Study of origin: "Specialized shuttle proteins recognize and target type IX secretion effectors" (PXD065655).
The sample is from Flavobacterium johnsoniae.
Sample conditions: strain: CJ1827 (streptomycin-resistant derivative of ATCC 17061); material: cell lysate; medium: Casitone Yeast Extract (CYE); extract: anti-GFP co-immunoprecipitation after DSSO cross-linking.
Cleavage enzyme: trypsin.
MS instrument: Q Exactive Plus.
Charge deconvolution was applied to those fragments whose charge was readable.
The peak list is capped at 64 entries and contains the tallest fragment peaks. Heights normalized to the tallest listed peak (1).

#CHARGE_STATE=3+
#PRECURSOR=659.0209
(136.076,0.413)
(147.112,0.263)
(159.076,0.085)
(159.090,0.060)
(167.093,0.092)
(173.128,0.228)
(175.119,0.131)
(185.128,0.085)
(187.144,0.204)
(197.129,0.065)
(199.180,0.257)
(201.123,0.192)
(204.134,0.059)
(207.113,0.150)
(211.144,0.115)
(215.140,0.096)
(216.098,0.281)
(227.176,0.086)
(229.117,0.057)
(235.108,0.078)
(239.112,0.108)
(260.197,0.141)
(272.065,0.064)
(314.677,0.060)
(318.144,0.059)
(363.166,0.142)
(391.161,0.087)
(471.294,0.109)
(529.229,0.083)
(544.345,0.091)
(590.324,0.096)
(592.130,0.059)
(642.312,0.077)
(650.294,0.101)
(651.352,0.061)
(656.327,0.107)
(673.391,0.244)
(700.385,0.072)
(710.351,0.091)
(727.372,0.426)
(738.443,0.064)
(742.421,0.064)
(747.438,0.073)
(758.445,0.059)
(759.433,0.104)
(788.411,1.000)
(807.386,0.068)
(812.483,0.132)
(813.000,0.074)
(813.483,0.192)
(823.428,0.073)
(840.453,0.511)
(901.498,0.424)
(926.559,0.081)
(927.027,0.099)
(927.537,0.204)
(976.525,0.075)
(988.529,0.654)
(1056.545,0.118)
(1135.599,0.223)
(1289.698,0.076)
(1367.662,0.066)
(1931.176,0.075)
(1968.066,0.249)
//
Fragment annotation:
147.112 y1
173.128 internal SI-CO
185.128 internal IA
187.144 y3^2+
199.180 internal IL-CO
201.123 internal SI
207.113 internal FS-CO
227.176 internal IL
229.117 internal ID
235.108 internal FS
260.197 y2
544.345 y5
651.352 y12-H2O^2+
656.327 b6
673.391 y6
710.351 b7-NH3
727.372 b7
788.411 y7
823.428 b8-NH3
840.453 b8
901.498 y8
988.529 y9
1056.545 b10-H2O
1135.599 y10
Match: GKENNIAIFSIDENGILK
Confidence: 0.50
Other candidates: GKENNIAIFSIDENGLLK, 0.50
Precursor neutral mass: 1974.041 Da